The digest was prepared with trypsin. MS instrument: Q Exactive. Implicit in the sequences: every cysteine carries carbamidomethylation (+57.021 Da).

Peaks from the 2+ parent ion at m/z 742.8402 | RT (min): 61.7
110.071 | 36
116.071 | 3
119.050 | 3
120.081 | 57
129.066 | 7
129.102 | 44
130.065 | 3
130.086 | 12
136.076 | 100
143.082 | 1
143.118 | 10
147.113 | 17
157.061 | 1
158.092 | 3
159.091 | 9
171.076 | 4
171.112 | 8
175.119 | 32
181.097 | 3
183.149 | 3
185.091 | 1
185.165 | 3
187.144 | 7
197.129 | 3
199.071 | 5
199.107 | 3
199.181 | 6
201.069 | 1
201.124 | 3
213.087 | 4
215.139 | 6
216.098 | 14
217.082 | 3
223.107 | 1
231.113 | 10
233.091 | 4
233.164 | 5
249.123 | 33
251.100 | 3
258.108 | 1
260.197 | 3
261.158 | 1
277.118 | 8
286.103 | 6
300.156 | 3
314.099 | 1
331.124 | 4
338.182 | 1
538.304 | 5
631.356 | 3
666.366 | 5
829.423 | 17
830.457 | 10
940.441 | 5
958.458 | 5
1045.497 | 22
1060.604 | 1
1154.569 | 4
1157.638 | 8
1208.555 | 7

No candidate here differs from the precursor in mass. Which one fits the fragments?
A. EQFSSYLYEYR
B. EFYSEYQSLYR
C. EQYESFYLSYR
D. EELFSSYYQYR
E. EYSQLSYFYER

Select B (EFYSEYQSLYR).

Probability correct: 99%
Explained peaks: immonium F 120.081, immonium Y 136.076, y1-NH3 158.092, y1 175.119, int. SE-H2O 199.071, int. SL 201.124, int. QS 216.098, int. SE 217.082, int. YS-CO 223.107, int. YS-H2O 233.091, a2 249.123, int. YS 251.100, b2 277.118, y2 338.182, y4 538.304, y5 666.366, y6 829.423, y7-H2O 940.441, y7 958.458, y8 1045.497, y9 1208.555